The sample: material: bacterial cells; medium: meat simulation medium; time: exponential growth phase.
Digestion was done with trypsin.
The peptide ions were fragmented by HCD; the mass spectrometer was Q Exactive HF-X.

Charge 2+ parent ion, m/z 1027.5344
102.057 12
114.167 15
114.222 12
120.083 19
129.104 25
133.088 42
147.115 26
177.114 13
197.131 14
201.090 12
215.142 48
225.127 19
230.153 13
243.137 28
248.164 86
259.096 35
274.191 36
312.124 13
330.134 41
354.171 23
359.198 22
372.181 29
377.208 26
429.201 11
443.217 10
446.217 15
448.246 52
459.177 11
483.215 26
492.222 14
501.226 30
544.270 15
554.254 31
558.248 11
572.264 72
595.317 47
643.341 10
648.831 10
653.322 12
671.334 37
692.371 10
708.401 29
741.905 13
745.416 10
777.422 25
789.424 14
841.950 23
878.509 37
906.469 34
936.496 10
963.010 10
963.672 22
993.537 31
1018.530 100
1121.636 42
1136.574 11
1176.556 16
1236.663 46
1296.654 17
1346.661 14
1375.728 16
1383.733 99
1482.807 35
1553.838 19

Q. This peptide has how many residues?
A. 18 residues in total.

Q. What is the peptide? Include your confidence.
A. EIEEAVFDKDGLLFAETK
Certainty: very high, 99%

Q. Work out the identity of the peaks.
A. a1 at 102.057 | immonium F at 120.083 | y1-H2O at 129.104 | y1 at 147.115 | internal-EA at 201.090 | a2 at 215.142 | b2-H2O at 225.127 | y2-H2O at 230.153 | b2 at 243.137 | y2 at 248.164 | internal-EE at 259.096 | internal-EEA-H2O at 312.124 | internal-EEA at 330.134 | b3-H2O at 354.171 | y3-H2O at 359.198 | b3 at 372.181 | y3 at 377.208 | internal-EEAV at 429.201 | internal-IEEA at 443.217 | y4 at 448.246 | b4-H2O at 483.215 | b4 at 501.226 | a5 at 544.270 | b5-H2O at 554.254 | b5 at 572.264 | y5 at 595.317 | a6 at 643.341 | b6-H2O at 653.322 | b6 at 671.334 | y12^2 at 692.371 | y6 at 708.401 | y13^2 at 741.905 | y14^2 at 777.422 | y15^2 at 841.950 | y8 at 878.509 | y16^2 at 906.469 | y17^2 at 963.010 | y9 at 993.537 | precursor-H2O^2 at 1018.530 | y10 at 1121.636 | b10 at 1176.556 | y11 at 1236.663 | b12 at 1346.661 | y12 at 1383.733 | y13 at 1482.807 | y14 at 1553.838

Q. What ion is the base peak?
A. Ion: precursor-H2O^2. m/z: 1018.530. Corresponds to the whole peptide after loss of water.

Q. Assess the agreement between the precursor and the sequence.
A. Calculation gives m/z 1027.5201, hence an error of +14.0 ppm.